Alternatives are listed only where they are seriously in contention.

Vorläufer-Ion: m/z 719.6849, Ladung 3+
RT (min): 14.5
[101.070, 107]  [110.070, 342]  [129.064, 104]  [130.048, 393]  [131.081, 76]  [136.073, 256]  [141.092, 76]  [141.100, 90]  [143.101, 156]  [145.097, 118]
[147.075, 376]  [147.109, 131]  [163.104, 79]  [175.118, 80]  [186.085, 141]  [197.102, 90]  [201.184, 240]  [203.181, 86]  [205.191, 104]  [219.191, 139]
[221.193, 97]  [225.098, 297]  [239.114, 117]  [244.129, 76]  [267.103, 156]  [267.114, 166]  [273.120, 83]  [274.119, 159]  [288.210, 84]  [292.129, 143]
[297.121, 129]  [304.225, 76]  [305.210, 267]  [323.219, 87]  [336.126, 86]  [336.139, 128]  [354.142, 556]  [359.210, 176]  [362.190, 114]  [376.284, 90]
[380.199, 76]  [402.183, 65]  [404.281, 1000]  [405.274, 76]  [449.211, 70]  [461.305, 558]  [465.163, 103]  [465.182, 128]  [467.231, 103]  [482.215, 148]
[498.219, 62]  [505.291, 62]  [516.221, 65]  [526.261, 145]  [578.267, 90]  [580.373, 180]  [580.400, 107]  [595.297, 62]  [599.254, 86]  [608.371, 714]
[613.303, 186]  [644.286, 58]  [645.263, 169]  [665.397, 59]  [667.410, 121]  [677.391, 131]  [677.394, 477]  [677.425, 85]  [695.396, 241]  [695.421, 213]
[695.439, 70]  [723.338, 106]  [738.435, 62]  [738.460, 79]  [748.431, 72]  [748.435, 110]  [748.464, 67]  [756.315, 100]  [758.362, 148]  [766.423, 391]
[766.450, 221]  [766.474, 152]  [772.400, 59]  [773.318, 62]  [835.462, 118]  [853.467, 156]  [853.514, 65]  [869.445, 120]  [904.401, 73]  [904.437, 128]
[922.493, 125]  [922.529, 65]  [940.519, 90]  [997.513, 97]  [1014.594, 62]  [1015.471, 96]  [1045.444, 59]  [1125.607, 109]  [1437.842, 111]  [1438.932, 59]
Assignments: y1 at 147.075, y4 at 526.261, y5 at 613.303, y7 at 904.401, b1 at 404.281, b2 at 461.305, b3 at 608.371, b4 at 695.396, b5 at 766.450, b6 at 853.467, b7 at 940.519, b8 at 997.513, y1-18 at 129.064, y1-17 at 130.048, y6-18 at 723.338, y11-17^2 at 644.286, b4-18 at 677.391, b5-18 at 748.431, b6-18 at 835.462, b7-18 at 922.493, a1 at 376.284, a3 at 580.373, a4 at 667.410, internal SGQ at 273.120, internal GFS-18 at 274.119, internal GFS at 292.129, internal SHE at 354.142, internal YQSH at 516.221, imm(Q) at 101.070, imm(H) at 110.070, imm(Y) at 136.073, whole tag at 305.210
First choice: (itraq8)-VGFSASSGQQYQSHELQ, almost certain
Modified residues: an iTRAQ 8-plex tag on the N-terminus | Monoisotopic mass: 2156.0441 Da | Backbone bonds with an ion: 12 of 16 | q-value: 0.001 | Source protein: Legume lectin domain-containing protein (Ahy_A09g041438, A0A445BCR7) | Location: 242-258 | Neutral mass: 2156.033 Da | Specificity: one end was not made by the enzyme | Residues the ladder does not order: Y11-Q12, H14-L16

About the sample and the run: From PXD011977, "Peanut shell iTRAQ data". Organism of origin: Arachis hypogaea. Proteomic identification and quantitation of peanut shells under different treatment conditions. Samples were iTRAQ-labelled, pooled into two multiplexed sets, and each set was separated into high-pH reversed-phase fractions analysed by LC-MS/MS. Sample details: run type: fraction series; material: shell; extract: high-pH reversed-phase peptide fraction; itraq channels: mixed treatment conditions. Cleaved with trypsin. Acquired on TripleTOF 5600.